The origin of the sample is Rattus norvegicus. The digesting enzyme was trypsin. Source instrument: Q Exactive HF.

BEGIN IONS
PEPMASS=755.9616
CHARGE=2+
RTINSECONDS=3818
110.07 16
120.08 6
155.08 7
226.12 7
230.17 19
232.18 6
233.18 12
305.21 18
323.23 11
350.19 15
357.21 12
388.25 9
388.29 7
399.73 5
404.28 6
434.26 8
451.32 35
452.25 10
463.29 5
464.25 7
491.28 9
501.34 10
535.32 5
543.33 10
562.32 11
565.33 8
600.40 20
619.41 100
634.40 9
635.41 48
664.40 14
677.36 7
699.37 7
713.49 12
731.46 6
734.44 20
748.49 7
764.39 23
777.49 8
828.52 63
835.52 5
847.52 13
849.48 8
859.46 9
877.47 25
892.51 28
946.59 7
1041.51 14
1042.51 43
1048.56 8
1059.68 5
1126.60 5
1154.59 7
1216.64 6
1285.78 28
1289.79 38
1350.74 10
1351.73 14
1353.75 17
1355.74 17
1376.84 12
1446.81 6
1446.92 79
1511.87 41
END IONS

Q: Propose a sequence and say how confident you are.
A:
  (+304.21)-M(+15.99)LVIDPAK(+304.21) (confident, 99%)

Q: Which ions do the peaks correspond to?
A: whole tag at 305.21; y1 at 451.32; b1 at 452.25; b2-CH4SO at 501.34; b2 at 565.33; b3-CH4SO at 600.40; y3 at 619.41; b3 at 664.40; b4-CH4SO at 713.49; y4 at 734.44; b4 at 777.49; b5-CH4SO at 828.52; y5 at 847.52; b5 at 892.51; y6 at 946.59; y7 at 1059.68

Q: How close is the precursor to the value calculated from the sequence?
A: Theoretical m/z 755.9616; mass error 0.0 ppm.